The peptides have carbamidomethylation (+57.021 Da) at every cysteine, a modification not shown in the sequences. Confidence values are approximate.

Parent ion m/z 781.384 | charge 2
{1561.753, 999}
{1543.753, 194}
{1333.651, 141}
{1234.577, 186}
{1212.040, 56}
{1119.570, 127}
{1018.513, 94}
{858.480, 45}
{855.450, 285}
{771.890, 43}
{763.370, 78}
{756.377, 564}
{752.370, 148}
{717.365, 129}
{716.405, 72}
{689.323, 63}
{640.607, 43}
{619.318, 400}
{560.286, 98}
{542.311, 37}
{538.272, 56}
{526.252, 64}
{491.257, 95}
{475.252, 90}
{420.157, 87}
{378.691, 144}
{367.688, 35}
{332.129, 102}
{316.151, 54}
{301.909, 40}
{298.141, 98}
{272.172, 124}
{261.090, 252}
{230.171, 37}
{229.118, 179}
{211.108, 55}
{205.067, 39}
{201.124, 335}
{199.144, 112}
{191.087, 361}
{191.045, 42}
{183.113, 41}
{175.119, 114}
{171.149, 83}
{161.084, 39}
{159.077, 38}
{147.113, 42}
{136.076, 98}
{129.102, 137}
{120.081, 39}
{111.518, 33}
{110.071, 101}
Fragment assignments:
110.071,imm H
136.076,imm Y
159.077,int. GT
171.149,int. VV-CO
175.119,y1
199.144,int. VV
201.124,a2
211.108,b2-H2O
229.118,b2
298.141,int. VDT-H2O
316.151,int. VDT
378.691,y8^2+
491.257,y5
526.252,b5-H2O
560.286,y11^2+
619.318,y7
689.323,b6-H2O
756.377,y8
855.450,y9
1018.513,y10
1119.570,y11
1234.577,y12
1333.651,y13
Proposed peptides:
1. EVVDTYVHGAGTASR (prob. 99%)
Matched intensity: 51% | Backbone bonds with an ion: 9 of 14 | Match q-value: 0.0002 | Source protein: NADH-quinone oxidoreductase subunit L (nuoL2, A0ABY3Z4F7) | Position in protein: 622-636 | Precursor neutral mass: 1560.753 Da | Order not fixed by the main ion series: E1-V2, G9-A10, G11-S14

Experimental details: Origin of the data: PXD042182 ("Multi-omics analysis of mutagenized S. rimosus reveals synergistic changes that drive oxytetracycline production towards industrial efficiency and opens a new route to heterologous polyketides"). Species sampled: Streptomyces rimosus subsp. rimosus. Peptides were generated by digestion with trypsin. Acquisition instrument: Q Exactive HF. Note that fragments of known charge are reported as if singly charged.